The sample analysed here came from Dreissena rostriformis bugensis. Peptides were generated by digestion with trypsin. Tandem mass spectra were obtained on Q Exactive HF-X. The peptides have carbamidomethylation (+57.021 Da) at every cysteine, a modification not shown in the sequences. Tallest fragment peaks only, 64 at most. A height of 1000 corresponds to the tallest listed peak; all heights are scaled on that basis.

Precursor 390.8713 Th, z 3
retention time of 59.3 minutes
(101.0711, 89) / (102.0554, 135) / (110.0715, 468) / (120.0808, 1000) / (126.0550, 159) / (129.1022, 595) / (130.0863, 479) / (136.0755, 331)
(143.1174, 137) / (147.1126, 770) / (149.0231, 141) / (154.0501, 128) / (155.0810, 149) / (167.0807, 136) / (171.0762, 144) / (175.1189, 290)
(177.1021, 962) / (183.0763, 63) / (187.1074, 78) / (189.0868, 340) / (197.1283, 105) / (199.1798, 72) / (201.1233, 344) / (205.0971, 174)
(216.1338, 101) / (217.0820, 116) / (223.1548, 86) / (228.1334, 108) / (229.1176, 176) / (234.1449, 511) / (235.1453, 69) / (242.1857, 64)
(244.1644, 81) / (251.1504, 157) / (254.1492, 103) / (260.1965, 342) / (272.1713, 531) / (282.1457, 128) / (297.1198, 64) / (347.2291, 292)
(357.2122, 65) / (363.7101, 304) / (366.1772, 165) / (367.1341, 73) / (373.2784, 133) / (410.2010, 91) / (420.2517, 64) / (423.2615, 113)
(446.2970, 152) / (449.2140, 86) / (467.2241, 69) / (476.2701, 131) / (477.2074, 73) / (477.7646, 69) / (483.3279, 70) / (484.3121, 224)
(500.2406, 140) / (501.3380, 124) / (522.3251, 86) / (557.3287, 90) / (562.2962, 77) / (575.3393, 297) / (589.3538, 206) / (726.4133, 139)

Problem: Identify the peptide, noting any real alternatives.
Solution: {"SEDIHIESLK": "very strong, 99%"}

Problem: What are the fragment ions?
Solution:
102.06	imm. E
110.07	imm. H
129.10	y1-H2O
130.09	y1-NH3
147.11	y1
189.09	a2
217.08	b2
242.19	y2-H2O
260.20	y2
347.23	y3
363.71	y6^2+
366.18	internal DIH
420.25	y7^2+
467.22	internal HIES
476.27	y4
477.76	y8^2+
589.35	y5
726.41	y6

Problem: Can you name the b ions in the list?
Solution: b2.

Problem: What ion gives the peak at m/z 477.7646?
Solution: m/z 477.7646 is identified as y8^2+, representing the last 8 residues (DIHIESLK), charge 2+.

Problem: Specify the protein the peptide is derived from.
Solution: Glucose-methanol-choline oxidoreductase N-terminal domain-containing protein (DPMN_082833, A0A9D4BAI2, Dreissena polymorpha), residues 164 to 173.

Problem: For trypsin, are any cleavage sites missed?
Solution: None.